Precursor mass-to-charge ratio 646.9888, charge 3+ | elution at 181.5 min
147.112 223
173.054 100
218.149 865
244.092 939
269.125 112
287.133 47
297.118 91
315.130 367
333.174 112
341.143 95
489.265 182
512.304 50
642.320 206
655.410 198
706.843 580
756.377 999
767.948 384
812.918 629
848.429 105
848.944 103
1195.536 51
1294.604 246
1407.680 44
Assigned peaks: 147.112 (y1 +K), 218.149 (y2 +A), 333.174 (y3 +D), 489.265 (y5 +GV), 642.320 (y11²⁺), 706.843 (y12²⁺ +E), 756.377 (y13²⁺ +V), 812.918 (y14²⁺ +L), 848.429 (y15²⁺ +A), 173.054 (b2 +GD), 244.092 (b3 +A), 315.130 (b4 +A), 297.118 (b4-H2O), 287.133 (a4)
Sequences that fit: {"GDAALVEFTQRFDGVDAK": "99%"}
Modifications: none
Elemental formula: C85H131N23O29
Intensity explained: 81%
Taxon: Pseudomonas putida
Order not fixed by the main ion series: G1-D2, F8-D13, G14-V15

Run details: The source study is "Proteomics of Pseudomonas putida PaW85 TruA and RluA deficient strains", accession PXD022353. The specimen is from Pseudomonas putida KT2440. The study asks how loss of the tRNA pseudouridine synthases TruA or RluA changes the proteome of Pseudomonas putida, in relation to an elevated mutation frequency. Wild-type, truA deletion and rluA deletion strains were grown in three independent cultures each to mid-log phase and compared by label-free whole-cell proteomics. Experimental condition: strain: PaW85 (KT2440 isogenic); material: whole cells; genotype: truA deletion; medium: M9 glucose + casamino acids; time: mid-log phase. Protease used: trypsin. The data come from LTQ Orbitrap XL.